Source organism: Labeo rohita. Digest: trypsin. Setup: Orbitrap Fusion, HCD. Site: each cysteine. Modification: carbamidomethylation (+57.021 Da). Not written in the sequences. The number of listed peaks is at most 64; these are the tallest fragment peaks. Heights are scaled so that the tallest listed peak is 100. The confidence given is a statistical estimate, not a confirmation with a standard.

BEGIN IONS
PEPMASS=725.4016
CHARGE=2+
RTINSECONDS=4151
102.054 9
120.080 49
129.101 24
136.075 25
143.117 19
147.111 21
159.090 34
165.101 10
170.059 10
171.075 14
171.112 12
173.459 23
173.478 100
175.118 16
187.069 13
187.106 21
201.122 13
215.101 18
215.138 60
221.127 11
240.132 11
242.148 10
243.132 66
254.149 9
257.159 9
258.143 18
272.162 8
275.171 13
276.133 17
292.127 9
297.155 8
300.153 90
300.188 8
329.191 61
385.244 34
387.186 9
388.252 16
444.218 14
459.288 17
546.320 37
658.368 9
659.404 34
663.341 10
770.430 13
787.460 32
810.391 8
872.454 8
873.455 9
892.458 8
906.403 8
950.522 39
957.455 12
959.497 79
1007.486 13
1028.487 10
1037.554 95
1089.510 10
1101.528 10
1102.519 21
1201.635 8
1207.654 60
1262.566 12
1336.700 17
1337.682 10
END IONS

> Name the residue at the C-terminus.
K = lysine.

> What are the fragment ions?
y1	147.111
y2	275.171
y3	388.252
y4	459.288
y5	546.320
y6	659.404
y7	787.460
y8	950.522
y9	1037.554
y11	1207.654
y12	1336.700
b2	243.132
b3	300.153
y1-H2O	129.101
y2-H2O	257.159
y2-NH3	258.143
y7-NH3	770.430
a2	215.138
a3	272.162
int(GL-CO)	143.117
int(GL)	171.112
int(EG)	187.069
int(LS)	201.122
int(QL)	242.148
int(YQ)	292.127
int(LSAL)	385.244
int(EGLS)	387.186
imm E	102.054
imm Y	136.075

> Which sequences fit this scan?
#1 IEGLSYQLSALQK (prob. 99%)